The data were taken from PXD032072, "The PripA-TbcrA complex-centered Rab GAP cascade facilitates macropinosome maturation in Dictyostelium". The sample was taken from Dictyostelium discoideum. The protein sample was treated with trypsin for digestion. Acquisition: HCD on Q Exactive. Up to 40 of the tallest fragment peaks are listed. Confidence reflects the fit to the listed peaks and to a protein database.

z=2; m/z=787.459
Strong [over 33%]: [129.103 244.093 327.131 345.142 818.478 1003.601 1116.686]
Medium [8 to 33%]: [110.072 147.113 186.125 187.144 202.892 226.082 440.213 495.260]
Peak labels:
147.113: y(1) +K
495.260: y(4) +SNF
818.478: y(7) +PII
1003.601: y(9) +GK
1116.686: y(10) +I
244.093: b(2) +NE
345.142: b(3) +T
129.103: y(1)-H2O
226.082: b(2)-H2O
327.131: b(3)-H2O
440.213: b(4)-H2O
186.125: internal GK
Candidate: NETIIGKPIISNFK (confidence 99%)
Chemical formula: C72H120N18O21; Calculated monoisotopic mass: 1572.8875 Da; Intensity explained: 93%; Backbone bonds with an ion: 7 of 13; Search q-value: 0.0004; Organism: Dictyostelium discoideum